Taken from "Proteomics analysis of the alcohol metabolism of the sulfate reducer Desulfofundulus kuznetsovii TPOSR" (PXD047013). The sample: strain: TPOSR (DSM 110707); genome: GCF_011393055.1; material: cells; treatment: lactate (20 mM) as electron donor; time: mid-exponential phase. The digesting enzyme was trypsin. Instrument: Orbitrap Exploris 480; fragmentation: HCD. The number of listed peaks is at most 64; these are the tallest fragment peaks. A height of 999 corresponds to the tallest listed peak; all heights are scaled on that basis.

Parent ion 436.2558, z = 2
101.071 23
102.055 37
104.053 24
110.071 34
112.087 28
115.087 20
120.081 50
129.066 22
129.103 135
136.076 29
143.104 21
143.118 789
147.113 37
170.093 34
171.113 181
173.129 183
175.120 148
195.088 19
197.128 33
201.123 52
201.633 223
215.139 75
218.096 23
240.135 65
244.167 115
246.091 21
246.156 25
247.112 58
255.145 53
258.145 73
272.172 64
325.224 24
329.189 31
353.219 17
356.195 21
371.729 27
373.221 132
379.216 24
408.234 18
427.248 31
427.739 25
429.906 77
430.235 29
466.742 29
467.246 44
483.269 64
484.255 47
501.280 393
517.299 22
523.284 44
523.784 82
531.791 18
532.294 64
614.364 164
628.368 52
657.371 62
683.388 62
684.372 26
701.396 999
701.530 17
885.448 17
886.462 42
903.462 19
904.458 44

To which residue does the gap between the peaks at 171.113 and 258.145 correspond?
The spacing of 87.032 matches serine (S), whose residue mass is 87.032.

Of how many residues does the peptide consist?
A total of 8 residues.

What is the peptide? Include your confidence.
GISLQTPR [very high, 99%]

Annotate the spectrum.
[(175.120, "y1"), (272.172, "y2"), (373.221, "y3"), (501.280, "y4"), (614.364, "y5"), (701.396, "y6"), (171.113, "b2"), (258.145, "b3"), (255.145, "y2-NH3"), (356.195, "y3-NH3"), (483.269, "y4-H2O"), (484.255, "y4-NH3"), (683.388, "y6-H2O"), (684.372, "y6-NH3"), (240.135, "b3-H2O"), (353.219, "b4-H2O"), (143.118, "a2"), (427.248, "p-H2O++"), (427.739, "p-NH3++"), (173.129, "internal IS-CO"), (201.123, "internal IS"), (101.071, "imm Q"), (112.087, "imm R-NH3")]